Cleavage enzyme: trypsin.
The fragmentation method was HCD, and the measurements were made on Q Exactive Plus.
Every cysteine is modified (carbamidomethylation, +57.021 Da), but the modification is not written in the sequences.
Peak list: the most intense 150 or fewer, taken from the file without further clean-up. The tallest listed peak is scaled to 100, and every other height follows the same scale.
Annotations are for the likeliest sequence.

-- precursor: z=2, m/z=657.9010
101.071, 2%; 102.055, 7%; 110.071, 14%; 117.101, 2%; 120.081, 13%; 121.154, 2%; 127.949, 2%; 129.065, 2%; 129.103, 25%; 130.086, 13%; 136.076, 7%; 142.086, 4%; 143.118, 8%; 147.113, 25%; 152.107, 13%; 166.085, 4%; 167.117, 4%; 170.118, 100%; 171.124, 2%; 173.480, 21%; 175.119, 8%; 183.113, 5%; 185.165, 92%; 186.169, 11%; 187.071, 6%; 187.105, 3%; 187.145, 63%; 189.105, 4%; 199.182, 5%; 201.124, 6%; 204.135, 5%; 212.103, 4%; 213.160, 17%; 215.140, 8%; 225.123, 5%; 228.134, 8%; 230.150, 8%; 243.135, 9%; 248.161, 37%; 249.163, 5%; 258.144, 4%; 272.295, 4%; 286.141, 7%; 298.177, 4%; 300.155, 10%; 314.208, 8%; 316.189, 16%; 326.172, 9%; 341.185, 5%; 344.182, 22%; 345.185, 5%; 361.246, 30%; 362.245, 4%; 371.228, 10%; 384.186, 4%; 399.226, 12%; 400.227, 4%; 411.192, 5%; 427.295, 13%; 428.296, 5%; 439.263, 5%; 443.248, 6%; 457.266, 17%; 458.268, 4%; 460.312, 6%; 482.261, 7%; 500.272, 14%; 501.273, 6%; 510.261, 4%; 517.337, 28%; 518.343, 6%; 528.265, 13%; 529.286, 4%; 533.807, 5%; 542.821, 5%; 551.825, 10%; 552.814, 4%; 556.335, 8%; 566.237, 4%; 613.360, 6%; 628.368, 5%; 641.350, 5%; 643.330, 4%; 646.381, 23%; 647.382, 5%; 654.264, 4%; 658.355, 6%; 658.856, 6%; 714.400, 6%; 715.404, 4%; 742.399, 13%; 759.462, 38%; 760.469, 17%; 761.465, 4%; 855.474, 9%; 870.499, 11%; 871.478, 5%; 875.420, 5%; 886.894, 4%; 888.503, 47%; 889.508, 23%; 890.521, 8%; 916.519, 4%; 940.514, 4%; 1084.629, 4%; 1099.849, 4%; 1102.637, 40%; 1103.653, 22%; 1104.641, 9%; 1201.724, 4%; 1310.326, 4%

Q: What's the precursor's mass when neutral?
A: A neutral mass of 1313.787 Da follows from (m/z − 1.00728) × 2.

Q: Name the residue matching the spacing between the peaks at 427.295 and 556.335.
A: The gap amounts to 129.040; the matching residue is glutamate (E) at residue mass 129.043.

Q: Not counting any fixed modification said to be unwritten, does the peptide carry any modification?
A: Yes, record hydroxyisobutyrylation on K3.

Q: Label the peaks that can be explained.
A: 102.055 [imm(E)]; 129.103 [y1-H2O]; 130.086 [y1-NH3]; 147.113 [y1]; 185.165 [a2]; 186.169 [a2 M+1]; 187.071 [int EG]; 187.145 [int IT-CO]; 213.160 [b2]; 215.140 [int IT]; 225.123 [int EL-H2O]; 230.150 [y2-H2O]; 243.135 [int EL]; 248.161 [y2]; 249.163 [y2 M+1]; 286.141 [int EGV]; 300.155 [int LEG]; 314.208 [int VK[hydroxyisobutyryl]]; 316.189 [int K[hydroxyisobutyryl]E-CO]; 326.172 [int K[hydroxyisobutyryl]E-H2O]; 344.182 [int K[hydroxyisobutyryl]E]; 345.185 [int K[hydroxyisobutyryl]E M+1]; 361.246 [y3]; 362.245 [y3 M+1]; 371.228 [y7-H2O²⁺]; 399.226 [int LEGV]; 400.227 [int LEGV M+1]; 427.295 [b3]; 428.296 [b3 M+1]; 443.248 [int VK[hydroxyisobutyryl]E]; 457.266 [int K[hydroxyisobutyryl]EL]; 458.268 [int K[hydroxyisobutyryl]EL M+1]; 460.312 [y4]; 517.337 [y5]; 518.343 [y5 M+1]; 542.821 [y9-H2O²⁺]; 551.825 [y9²⁺]; 556.335 [b4]; 628.368 [y6-H2O]; 646.381 [y6]; 647.382 [y6 M+1]; 759.462 [y7]; 760.469 [y7 M+1]; 761.465 [y7 M+2]; 855.474 [b7]; 870.499 [y8-H2O]; 871.478 [y8-NH3]; 888.503 [y8]; 889.508 [y8 M+1]; 1084.629 [y9-H2O]; 1102.637 [y9]; 1201.724 [y10]

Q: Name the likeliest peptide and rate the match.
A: LVK[hydroxyisobutyryl]ELEGVITK
Match confidence: probable

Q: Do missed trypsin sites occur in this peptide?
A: There are none.